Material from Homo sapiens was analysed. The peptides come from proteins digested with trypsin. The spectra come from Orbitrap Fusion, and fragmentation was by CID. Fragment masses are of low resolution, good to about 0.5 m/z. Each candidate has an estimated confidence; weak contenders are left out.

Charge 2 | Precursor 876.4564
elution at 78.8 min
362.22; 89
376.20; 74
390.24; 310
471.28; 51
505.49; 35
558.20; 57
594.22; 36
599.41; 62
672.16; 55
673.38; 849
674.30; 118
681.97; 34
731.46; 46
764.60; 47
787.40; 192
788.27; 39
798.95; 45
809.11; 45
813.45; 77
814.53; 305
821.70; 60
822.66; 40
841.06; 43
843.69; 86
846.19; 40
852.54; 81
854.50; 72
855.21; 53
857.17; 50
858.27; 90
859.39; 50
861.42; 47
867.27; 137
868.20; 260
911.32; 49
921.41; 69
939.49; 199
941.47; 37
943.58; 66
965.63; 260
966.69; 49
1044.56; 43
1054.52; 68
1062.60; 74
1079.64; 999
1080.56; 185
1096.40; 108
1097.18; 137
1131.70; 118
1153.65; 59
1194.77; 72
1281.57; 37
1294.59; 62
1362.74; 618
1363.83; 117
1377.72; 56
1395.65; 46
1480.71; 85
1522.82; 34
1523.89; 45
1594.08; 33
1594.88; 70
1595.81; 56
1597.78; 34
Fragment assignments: y4 (471.28) | y5 (599.41) | y9 (965.63) | y10 (1079.64) | y11 (1194.77) | y13 (1362.74) | y13(2+) (681.97) | b1 (390.24) | b3 (558.20) | b4 (673.38) | b5 (787.40) | b7 (941.47) | b8 (1054.52) | b9 (1153.65) | b10 (1281.57) | b12 (1480.71) | y10-NH3 (1062.60) | a1 (362.22) | b4 isotope (674.30) | b5 isotope (788.27) | y9 isotope (966.69) | y10 isotope (1080.56) | y13 isotope (1363.83)
Ranking:
- (+229.16)-C(+57.02)PADNPGLVQAQPR (firm, 99%)
Calculated monoisotopic mass: 1750.8987 Da; Error: -0.3 ppm; Share of listed intensity explained: 59%; Observed mass: 1750.898 Da; Order taken from the database: P2-A3, P6-G7, A11-Q12, P13-R14